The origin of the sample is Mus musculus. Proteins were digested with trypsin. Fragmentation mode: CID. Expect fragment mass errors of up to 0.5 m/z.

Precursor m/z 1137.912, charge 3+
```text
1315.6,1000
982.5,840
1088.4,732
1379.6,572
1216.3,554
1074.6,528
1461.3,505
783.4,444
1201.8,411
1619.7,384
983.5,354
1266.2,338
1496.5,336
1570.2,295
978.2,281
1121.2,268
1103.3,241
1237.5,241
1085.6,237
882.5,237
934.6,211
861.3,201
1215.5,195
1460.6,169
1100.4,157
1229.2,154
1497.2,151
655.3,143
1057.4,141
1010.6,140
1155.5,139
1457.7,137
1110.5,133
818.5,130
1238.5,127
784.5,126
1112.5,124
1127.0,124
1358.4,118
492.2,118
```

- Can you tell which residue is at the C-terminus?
  Arginine [R].

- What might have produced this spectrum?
  - [TMT6plex]-THTQDAVPLTLGQEFSGYVQQVQYAM[Oxidation]VR | 99%

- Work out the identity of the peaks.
  1315.6 (b22²⁺), 982.5 (b7), 1088.4 (b18²⁺), 1379.6 (b23²⁺), 783.4 (y6), 1201.8 (b20²⁺), 1619.7 (b27²⁺), 983.5 (b7 isotope), 1496.5 (b25²⁺), 1570.2 (b26²⁺), 978.2 (b16²⁺), 1237.5 (y10), 882.5 (y7), 934.6 (b15²⁺), 861.3 (b14²⁺), 1215.5 (y21²⁺), 1460.6 (b24²⁺), 655.3 (y5), 1010.6 (y8), 1457.7 (y12), 1110.5 (y19²⁺), 1238.5 (y10 isotope), 784.5 (y6 isotope), 1358.4 (y24²⁺), 492.2 (y4)

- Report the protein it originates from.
  Fumarate hydratase, mitochondrial (Fh, P97807), residues 231 to 258.

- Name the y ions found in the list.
  y4, y5, y6, y7, y8, y10, y12, y19, y21 and y24.